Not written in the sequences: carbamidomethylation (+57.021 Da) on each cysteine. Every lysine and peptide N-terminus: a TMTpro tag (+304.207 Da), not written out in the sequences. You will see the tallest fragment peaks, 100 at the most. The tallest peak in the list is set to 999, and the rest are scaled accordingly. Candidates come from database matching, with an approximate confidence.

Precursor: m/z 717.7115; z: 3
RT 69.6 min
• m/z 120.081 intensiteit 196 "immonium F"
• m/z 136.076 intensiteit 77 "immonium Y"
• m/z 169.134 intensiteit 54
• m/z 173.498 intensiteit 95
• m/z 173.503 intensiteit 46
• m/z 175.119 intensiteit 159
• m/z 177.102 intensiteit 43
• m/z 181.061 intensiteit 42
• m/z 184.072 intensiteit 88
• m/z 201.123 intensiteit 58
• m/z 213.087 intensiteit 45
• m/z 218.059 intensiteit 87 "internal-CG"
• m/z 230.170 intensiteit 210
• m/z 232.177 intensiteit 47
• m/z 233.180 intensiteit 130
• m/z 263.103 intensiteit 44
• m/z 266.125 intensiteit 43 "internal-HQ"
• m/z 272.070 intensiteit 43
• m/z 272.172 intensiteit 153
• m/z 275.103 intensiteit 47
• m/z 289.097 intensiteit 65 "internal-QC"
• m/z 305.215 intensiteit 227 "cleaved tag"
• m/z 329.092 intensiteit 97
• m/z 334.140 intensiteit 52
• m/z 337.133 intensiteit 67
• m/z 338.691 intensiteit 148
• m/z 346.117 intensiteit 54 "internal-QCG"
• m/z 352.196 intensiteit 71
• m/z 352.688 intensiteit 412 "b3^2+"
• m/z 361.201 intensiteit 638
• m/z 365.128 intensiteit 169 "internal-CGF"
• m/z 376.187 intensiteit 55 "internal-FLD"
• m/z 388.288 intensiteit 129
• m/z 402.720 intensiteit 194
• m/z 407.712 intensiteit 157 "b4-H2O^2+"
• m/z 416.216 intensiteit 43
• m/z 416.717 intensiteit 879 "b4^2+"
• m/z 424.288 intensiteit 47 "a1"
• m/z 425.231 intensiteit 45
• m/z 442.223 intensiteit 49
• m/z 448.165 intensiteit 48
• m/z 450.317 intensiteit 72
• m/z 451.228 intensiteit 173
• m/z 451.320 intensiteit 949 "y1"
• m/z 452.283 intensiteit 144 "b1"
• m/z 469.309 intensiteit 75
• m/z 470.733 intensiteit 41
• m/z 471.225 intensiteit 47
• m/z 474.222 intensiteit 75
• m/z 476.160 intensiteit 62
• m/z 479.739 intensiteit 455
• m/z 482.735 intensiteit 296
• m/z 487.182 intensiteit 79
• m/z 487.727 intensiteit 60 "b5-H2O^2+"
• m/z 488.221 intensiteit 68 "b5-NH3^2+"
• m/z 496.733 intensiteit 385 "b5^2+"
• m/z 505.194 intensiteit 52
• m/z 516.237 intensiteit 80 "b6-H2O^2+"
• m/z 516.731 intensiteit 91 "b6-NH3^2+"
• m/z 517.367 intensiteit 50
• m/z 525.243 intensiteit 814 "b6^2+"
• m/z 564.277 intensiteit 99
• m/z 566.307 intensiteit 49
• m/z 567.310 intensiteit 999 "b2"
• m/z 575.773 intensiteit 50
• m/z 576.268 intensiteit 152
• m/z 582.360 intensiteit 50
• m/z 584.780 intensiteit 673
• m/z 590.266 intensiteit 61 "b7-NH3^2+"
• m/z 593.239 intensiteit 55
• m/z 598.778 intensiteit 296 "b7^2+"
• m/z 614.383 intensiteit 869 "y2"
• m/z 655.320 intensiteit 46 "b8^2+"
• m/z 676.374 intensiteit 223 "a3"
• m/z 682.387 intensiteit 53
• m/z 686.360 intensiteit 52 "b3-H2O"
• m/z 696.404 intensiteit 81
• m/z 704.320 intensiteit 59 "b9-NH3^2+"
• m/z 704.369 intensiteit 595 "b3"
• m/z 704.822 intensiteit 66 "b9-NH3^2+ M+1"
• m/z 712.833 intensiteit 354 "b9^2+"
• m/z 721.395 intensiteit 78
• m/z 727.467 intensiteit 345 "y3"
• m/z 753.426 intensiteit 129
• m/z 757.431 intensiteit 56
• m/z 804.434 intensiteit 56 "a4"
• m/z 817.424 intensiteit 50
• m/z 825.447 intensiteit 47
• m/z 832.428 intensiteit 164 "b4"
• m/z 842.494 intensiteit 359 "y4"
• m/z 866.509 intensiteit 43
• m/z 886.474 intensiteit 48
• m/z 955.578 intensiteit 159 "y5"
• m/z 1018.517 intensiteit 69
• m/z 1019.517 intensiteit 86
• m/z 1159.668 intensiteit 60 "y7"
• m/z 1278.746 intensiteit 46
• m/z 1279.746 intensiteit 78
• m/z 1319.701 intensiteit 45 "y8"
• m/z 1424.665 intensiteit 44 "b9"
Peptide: FDHQCGFLDIYK [0.99]
Formula: C87[13C]14H149N19[15N]4O26S
Error: +0.5 ppm
Measured neutral mass: 2150.113 Da
Residues whose order the peaks leave open: none

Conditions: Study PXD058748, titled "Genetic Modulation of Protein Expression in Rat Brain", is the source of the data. Sample: Rattus norvegicus. Sample conditions: material: whole brain. Proteins were cut into peptides with trypsin. Note that the data were acquired on Orbitrap Fusion with HCD fragmentation.